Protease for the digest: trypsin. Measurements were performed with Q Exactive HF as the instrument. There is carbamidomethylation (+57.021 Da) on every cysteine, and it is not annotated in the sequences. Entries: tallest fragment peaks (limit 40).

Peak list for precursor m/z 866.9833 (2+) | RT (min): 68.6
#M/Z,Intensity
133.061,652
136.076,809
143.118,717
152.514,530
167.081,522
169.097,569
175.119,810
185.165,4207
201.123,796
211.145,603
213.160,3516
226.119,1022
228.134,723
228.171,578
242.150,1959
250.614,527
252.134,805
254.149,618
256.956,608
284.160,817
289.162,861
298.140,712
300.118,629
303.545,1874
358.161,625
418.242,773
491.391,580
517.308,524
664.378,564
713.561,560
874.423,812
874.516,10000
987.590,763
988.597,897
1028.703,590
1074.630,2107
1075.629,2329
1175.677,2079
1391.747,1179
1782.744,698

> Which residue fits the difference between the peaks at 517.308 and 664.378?
They sit 147.070 apart, and that matches phenylalanine (F) (residue mass 147.068).

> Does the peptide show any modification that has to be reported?
Modifications to report: none.

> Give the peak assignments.
m/z 175.119: y1 +R
m/z 418.242: y4 +GSV
m/z 517.308: y5 +V
m/z 664.378: y6 +F
m/z 874.516: y8 +PL
m/z 987.590: y9 +L
m/z 1074.630: y10 +S
m/z 1175.677: y11 +T
m/z 1391.747: y13 +DT
m/z 213.160: b2 +VL
m/z 185.165: a2
m/z 201.123: internal-SL
m/z 211.145: internal-LP
m/z 358.161: internal-LED
m/z 988.597: y9 13C
m/z 1075.629: y10 13C

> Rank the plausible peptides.
VLEDTTSLPLFVGSVR (99%)

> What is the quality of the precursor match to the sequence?
The theoretical m/z is 866.9776, which gives an error of +6.5 ppm.